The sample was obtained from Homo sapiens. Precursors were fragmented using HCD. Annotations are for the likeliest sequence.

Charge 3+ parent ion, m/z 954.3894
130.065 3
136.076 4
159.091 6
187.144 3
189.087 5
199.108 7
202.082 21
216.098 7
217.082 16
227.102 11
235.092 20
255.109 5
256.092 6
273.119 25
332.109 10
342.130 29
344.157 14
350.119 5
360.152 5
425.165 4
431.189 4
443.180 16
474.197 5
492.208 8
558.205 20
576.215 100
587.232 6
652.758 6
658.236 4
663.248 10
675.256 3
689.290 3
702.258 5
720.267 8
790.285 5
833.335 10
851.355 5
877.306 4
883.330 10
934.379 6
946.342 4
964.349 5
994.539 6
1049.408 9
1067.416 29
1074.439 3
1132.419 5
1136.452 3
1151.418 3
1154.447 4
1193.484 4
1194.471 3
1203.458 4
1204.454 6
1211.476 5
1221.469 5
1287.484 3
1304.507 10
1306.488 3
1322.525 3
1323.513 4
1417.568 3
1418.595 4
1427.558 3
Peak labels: y2 +TD 235.092, y3 +D 350.119, y5 +PE 576.215, y6 +S 663.248, y7 +G 720.267, y8 +Y 883.330, y10 +PS 1067.416, y11 +S 1154.447, y12 +G 1211.476, b2 +NS 202.082, b3 +A 273.119, b4 +A 344.157, b5 +S 431.189, b7 +DE 675.256, b8 +D 790.285, b10 +SS 964.349, b12 +WA 1221.469, b13 +T 1322.525, y2-H2O 217.082, y3-H2O 332.109, y5-H2O 558.205, y7-H2O 702.258, y10-H2O 1049.408, b3-H2O 255.109, b3-NH3 256.092, b7-NH3 658.236, b10-H2O 946.342, b11-H2O 1132.419, b12-H2O 1203.458, b13-H2O 1304.507, internal-PE-CO 199.108, internal-SQ 216.098, internal-PE 227.102, internal-PED 342.130, internal-SQGS 360.152, internal-PEDT 443.180, internal-PSYGS 492.208, imm Y 136.076, imm W 159.091
Sequence: NSAASDEDSSWATLSQGSPSYGSPEDTD, very high
Elemental formula: C116H169N31O54
Calculated mass: 2860.1431 Da
Mass error: +1.1 ppm
Intensity explained: 81%
Cleavages seen: 18 of 27
From protein: Amyloid beta precursor protein binding family B member 1 (APBB1, O00213)
Location: 214-241
Species: Homo sapiens
Residues the ladder does not order: N1-S2, D6-E7, W11-A12, L14-Q16, P19-S20, P24-E25, T27-D28